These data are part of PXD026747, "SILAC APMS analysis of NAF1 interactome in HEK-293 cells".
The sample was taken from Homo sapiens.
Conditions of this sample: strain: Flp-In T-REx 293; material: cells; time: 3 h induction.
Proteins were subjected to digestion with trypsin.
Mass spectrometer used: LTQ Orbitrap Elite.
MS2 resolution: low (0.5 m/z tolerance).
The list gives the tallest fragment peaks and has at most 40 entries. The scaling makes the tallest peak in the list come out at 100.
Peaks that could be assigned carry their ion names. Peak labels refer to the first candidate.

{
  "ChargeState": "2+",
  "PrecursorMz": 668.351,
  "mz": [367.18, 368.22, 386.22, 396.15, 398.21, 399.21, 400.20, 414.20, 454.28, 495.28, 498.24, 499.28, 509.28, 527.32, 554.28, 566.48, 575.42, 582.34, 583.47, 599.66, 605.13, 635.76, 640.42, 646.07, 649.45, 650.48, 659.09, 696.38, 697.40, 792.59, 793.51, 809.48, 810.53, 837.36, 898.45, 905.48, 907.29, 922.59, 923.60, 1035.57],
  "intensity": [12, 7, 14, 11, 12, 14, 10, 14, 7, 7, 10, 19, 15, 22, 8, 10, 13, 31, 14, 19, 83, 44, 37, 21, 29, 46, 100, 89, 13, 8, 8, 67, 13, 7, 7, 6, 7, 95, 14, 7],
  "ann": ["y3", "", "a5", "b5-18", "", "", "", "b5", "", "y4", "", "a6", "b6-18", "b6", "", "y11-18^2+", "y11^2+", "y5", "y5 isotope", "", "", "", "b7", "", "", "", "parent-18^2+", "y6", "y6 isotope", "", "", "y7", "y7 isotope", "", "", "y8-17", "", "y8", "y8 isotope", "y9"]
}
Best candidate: GEGGILINSQGER[+6.0201]
Confidence: 0.99
Competing matches: none in contention
Backbone bonds with an ion: 8 of 12
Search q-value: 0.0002
Protein: Succinate dehydrogenase [ubiquinone] flavoprotein subunit, mitochondrial (SDHA, P31040)
Order not fixed by the main ion series: G1-E2, G11-R13